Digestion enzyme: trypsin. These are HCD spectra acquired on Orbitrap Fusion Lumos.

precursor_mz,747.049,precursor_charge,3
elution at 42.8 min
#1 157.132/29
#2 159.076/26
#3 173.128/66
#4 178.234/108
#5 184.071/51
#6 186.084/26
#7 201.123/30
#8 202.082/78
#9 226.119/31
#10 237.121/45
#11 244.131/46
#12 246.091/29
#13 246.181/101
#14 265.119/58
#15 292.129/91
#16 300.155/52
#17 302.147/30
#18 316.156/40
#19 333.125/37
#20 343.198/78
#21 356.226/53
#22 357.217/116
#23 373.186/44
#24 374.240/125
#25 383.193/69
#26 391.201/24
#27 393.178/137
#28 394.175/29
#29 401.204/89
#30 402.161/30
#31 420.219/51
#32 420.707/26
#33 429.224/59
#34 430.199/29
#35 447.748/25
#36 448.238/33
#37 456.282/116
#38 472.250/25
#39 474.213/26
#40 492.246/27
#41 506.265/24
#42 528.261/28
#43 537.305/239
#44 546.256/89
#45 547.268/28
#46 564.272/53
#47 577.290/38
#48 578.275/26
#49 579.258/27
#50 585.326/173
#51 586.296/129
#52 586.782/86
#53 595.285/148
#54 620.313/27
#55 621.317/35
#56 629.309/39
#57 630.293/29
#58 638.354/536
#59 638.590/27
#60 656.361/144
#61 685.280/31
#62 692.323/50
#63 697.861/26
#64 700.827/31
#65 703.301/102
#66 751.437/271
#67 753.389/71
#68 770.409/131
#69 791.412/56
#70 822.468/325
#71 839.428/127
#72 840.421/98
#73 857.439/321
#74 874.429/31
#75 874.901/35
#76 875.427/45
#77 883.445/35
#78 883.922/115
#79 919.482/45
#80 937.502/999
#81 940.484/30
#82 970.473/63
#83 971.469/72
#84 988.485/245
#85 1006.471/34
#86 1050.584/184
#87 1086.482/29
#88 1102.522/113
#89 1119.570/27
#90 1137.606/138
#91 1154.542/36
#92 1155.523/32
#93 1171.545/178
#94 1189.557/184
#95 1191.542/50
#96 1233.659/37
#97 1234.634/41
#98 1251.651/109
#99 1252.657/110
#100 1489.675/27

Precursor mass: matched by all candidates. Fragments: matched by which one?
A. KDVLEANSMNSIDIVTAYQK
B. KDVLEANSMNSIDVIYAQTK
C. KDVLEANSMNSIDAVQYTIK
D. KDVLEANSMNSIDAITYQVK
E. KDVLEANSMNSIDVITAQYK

Best fit: D
b and y ions that find a matching peak: 17 for A, 17 for B, 18 for C, 22 for D and 17 for E.

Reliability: almost certain, 99%
Peak annotations: y(2) = 246.18 | y(3) = 374.24 | y(4) = 537.31 | y(5) = 638.35 | y(6) = 751.44 | y(7) = 822.47 | y(8) = 937.50 | y(9) = 1050.58 | y(10) = 1137.61 | y(11) = 1251.65 | b(2) = 244.13 | b(3) = 343.20 | b(4) = 456.28 | b(5) = 585.33 | b(6) = 656.36 | b(7) = 770.41 | b(8) = 857.44 | b(8)^2 = 429.22 | b(9) = 988.49 | b(10) = 1102.52 | b(11) = 1189.56 | b(11)^2 = 595.29 | y(3)-NH3 = 357.22 | y(5)-NH3 = 621.32 | y(8)-H2O = 919.48 | y(11)-H2O = 1233.66 | y(11)-NH3 = 1234.63 | y(16)-NH3^2 = 883.92 | b(2)-H2O = 226.12 | b(7)-NH3 = 753.39 | b(8)-H2O = 839.43 | b(8)-NH3 = 840.42 | b(8)-H2O^2 = 420.22 | b(8)-NH3^2 = 420.71 | b(9)-H2O = 970.47 | b(11)-H2O = 1171.55 | b(13)-NH3^2 = 700.83 | SI-CO internal = 173.13 | NS-H2O internal = 184.07 | SI internal = 201.12 | NS internal = 202.08 | MN internal = 246.09 | TY internal = 265.12 | YQ internal = 292.13 | IDA internal = 300.16 | NSM internal = 333.13 | YQV internal = 391.20 | TYQ internal = 393.18 | DAIT internal = 401.20 | EANS internal = 402.16 | TYQV internal = 492.25 | ITYQ internal = 506.27 | b(9)-H2O 13C = 971.47 | y(11) 13C = 1252.66